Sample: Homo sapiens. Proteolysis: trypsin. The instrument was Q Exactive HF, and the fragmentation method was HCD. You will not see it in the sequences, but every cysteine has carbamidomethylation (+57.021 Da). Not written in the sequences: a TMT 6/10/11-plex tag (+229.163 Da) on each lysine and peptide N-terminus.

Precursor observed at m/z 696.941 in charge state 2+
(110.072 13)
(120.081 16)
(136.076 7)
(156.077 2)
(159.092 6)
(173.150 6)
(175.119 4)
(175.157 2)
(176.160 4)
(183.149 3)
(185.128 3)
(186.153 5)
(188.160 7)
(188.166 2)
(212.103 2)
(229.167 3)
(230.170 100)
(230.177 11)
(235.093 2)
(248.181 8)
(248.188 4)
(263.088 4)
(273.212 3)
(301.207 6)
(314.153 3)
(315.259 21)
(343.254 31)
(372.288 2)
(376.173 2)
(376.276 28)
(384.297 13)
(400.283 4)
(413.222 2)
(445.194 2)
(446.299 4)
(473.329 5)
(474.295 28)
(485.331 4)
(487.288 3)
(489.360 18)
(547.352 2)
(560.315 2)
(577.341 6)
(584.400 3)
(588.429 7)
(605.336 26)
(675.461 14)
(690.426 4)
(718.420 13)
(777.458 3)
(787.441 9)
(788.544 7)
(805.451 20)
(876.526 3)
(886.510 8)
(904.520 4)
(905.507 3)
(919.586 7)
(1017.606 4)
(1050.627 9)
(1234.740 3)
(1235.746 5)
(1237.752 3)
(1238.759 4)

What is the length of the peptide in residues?
Peptide length = 8 residues.

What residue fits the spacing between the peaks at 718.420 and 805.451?
The step is 87.031; serine (S) has residue mass 87.032 and matches it.

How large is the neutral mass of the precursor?
By the relation M = (m/z − 1.00728) × 2, M is 1391.867 Da.

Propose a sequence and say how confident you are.
IMMLSVLK, very high, 99%

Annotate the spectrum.
intact tag (230.170), int MM-CO (235.093), int MM (263.088), a(1) (315.259), b(1) (343.254), int MML (376.173), y(1) (376.276), a(2) (446.299), b(2) (474.295), y(2) (489.360), a(3) (577.341), y(3) (588.429), b(3) (605.336), y(4) (675.461), a(4) (690.426), b(4) (718.420), a(5) (777.458), b(5)-H2O (787.441), y(5) (788.544), b(5) (805.451), a(6) (876.526), b(6)-H2O (886.510), b(6) (904.520), y(6) (919.586), b(7) (1017.606), y(7) (1050.627)

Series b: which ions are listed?
b1, b2, b3, b4, b5, b6 and b7.

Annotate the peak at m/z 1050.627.
It is y(7) at m/z 1050.627: the last 7 residues (MMLSVLK), charge 1+.

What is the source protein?
UDP-glucose:glycoprotein glucosyltransferase 1 (UGGT1, Q9NYU2), residues 1273 to 1280.

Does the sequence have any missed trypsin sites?
None.